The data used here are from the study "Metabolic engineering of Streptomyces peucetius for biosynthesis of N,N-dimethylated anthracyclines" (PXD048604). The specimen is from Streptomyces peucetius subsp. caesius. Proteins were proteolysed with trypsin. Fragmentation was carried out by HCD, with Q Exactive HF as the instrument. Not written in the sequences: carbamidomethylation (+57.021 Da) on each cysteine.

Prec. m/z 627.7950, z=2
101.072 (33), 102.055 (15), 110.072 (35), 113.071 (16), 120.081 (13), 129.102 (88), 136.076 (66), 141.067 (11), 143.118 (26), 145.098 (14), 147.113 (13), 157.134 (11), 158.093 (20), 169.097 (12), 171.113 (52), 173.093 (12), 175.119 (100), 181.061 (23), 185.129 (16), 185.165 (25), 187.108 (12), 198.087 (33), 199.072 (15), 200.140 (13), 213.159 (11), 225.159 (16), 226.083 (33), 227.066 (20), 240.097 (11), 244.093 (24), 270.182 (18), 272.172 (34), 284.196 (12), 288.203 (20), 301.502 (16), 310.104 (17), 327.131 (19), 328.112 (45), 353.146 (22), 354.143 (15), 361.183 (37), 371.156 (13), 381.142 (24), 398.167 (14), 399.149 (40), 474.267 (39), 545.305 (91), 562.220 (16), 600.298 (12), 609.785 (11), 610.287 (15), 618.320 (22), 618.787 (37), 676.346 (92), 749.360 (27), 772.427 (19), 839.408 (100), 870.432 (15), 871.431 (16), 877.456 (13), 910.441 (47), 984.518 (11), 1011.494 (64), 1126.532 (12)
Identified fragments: 839.41 = y7; 175.12 = y1; 676.35 = y6; 545.31 = y5; 136.08 = immonium Y; 1011.49 = y9; 171.11 = IG internal; 910.44 = y8; 328.11 = b3-NH3; 399.15 = b4-NH3; 474.27 = y4; 361.18 = y3; 618.79 = precursor-H2O(2+); 101.07 = a1; 226.08 = b2-H2O; 143.12 = IG-CO internal; 244.09 = b2; 158.09 = y1-NH3; 227.07 = b2-NH3; 327.13 = b3-H2O; 562.22 = b5-NH3; 185.13 = AI internal; 102.06 = immonium E; 398.17 = b4-H2O; 145.10 = TA-CO internal; 173.09 = TA internal; 157.13 = AI-CO internal
Putative IDs: {"QDTAYMAIGER": "almost certain"}
Modified residues: none | Calculated mass: 1253.5710 Da | Precursor error: +3.5 ppm | Share of listed intensity explained: 60% | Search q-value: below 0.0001 | Species: Streptomyces peucetius | Neutral mass: 1253.575 Da